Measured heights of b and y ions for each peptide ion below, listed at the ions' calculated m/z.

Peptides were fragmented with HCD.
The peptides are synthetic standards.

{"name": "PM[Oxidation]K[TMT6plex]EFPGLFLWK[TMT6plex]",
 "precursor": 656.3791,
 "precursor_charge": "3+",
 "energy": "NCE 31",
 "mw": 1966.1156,
 "Mz": [245.095, 281.681, 301.680, 338.223, 366.202, 376.276, 439.736, 488.262, 516.773, 545.337, 562.355, 573.315, 602.353, 618.871, 646.849, 675.439, 703.391, 731.396, 796.431, 822.508, 862.021, 878.464, 935.592, 992.613, 1032.539, 1089.666, 1145.623, 1236.734, 1292.691],
 "intensity": [0.06, 0.01, 0.10, 0.03, 0.20, 0.41, 0.27, 0.05, 0.14, 0.14, 1.00, 0.27, 0.05, 0.02, 0.24, 0.52, 0.09, 0.08, 0.01, 0.45, 0.04, 0.21, 0.08, 0.11, 0.02, 0.39, 0.03, 0.01, 0.02],
 "assignment": ["b2", "y2²⁺", "b3²⁺", "y3²⁺", "b4²⁺", "y1", "b5²⁺", "b6²⁺", "b7²⁺", "y7²⁺", "y2", "b8²⁺", "b3", "y8²⁺", "b9²⁺", "y3", "b10²⁺", "b4", "b11²⁺", "y4", "y10²⁺", "b5", "y5", "y6", "b7", "y7", "b8", "y8", "b9"]}

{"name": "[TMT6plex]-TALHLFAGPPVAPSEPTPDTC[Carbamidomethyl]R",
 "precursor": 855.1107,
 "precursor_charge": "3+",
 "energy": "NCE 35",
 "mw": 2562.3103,
 "Mz": [175.119, 324.642, 326.703, 331.218, 335.150, 383.245, 402.255, 436.197, 456.779, 492.297, 515.339, 520.808, 569.335, 580.256, 617.861, 648.277, 652.398, 667.395, 702.914, 762.362, 765.482, 846.377, 912.550, 975.420, 983.588, 1040.609, 1062.452, 1159.505, 1230.542, 1329.610, 1404.820, 1426.663, 1523.716, 1580.737, 1651.774],
 "intensity": [0.14, 0.02, 1.00, 0.04, 0.02, 0.49, 0.15, 0.34, 0.16, 0.10, 0.72, 0.26, 0.10, 0.02, 0.02, 0.14, 0.56, 0.04, 0.03, 0.07, 0.28, 0.42, 0.19, 0.03, 0.15, 0.19, 0.09, 0.55, 0.17, 0.05, 0.01, 0.16, 0.05, 0.05, 0.02],
 "assignment": ["y1", "y5²⁺", "b4²⁺", "b1", "y2", "b5²⁺", "b2", "y3", "b6²⁺", "b7²⁺", "b3", "b8²⁺", "b9²⁺", "y10²⁺", "b10²⁺", "y5", "b4", "b11²⁺", "b12²⁺", "y14²⁺", "b5", "y7", "b6", "y8", "b7", "b8", "y9", "y10", "y11", "y12", "b12", "y13", "y14", "y15", "y16"]}

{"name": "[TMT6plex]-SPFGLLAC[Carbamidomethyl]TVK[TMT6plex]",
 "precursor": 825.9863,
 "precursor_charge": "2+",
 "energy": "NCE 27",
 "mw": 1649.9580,
 "Mz": [317.202, 376.276, 475.344, 561.323, 576.392, 618.345, 667.889, 731.429, 736.422, 807.460, 844.513, 915.550, 920.544, 1033.628, 1075.581, 1090.649, 1176.628, 1275.697, 1334.770],
 "intensity": [1.00, 0.49, 0.11, 0.11, 0.16, 0.11, 0.64, 0.29, 0.31, 0.40, 0.30, 0.16, 0.26, 0.06, 0.07, 0.07, 0.04, 0.09, 0.31],
 "assignment": ["b1", "y1", "y2", "b3", "y3", "b4", "y10²⁺", "b5", "y4", "y5", "b6", "b7", "y6", "y7", "b8", "y8", "b9", "b10", "y10"]}